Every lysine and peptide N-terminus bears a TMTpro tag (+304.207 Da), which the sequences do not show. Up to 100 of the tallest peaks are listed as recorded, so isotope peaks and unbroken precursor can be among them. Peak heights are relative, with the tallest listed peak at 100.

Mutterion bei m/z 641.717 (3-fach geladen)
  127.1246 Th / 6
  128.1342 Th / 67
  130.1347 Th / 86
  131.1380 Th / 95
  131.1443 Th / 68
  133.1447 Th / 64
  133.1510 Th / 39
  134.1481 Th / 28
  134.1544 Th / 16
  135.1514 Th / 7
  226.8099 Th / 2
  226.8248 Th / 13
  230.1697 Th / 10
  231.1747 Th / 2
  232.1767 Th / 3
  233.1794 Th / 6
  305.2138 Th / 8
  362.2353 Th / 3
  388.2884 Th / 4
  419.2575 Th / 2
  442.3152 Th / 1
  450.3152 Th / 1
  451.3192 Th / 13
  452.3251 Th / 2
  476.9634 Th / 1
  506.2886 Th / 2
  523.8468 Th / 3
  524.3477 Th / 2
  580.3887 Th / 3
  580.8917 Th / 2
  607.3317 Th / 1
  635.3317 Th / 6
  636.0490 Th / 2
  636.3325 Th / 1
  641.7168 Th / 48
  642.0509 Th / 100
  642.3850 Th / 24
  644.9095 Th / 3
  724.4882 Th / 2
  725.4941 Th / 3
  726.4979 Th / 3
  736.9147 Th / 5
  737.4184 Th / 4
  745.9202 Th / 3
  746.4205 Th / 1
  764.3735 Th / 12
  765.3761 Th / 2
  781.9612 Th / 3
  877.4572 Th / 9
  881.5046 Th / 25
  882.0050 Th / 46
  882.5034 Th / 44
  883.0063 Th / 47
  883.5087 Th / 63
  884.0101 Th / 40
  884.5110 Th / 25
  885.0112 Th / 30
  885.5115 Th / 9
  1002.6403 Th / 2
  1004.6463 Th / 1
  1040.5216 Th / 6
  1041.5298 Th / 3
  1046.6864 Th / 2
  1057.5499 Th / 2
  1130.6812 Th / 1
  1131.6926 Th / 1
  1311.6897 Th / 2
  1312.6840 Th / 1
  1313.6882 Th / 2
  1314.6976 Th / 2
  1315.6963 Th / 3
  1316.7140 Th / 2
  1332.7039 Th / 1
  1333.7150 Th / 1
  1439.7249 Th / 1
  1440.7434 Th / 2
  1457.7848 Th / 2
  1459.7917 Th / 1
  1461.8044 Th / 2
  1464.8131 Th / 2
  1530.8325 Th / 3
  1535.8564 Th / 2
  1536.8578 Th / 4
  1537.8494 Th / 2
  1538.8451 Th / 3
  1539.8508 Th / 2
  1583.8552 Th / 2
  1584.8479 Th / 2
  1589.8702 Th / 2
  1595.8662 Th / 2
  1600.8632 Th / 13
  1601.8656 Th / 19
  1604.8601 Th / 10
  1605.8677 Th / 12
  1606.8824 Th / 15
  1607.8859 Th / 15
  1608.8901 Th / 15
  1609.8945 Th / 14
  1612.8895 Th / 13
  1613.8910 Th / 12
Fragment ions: 127.1246 tag reporter, 128.1342 tag reporter, 130.1347 tag reporter, 131.1380 tag reporter, 131.1443 tag reporter, 133.1447 tag reporter, 133.1510 tag reporter, 134.1481 tag reporter, 134.1544 tag reporter, 135.1514 tag reporter, 305.2138 whole tag, 362.2353 b1, 419.2575 b2, 442.3152 y2++, 451.3192 y1, 452.3251 y1 isotope, 506.2886 b3, 523.8468 y3++, 524.3477 y3++ isotope, 580.3887 y4++, 580.8917 y4++ isotope, 635.3317 b4, 636.3325 b4 isotope, 641.7168 precursor+++, 642.0509 precursor+++ isotope, 642.3850 precursor+++ 2nd isotope, 644.9095 y5++, 736.9147 b8++, 737.4184 b8++ isotope, 764.3735 b5, 765.3761 b5 isotope, 877.4572 b6, 1040.5216 b7, 1041.5298 b7 isotope, 1046.6864 y3
ID: GGSEELYKK
Match confidence: 99%
Mods: only the fixed ones; Calculated mass: 1922.1295 Da; Share of listed intensity explained: 56%; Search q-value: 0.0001; Order not fixed by the main ion series: none

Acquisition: The digestion used trypsin. These spectra were measured on Orbitrap Fusion Lumos.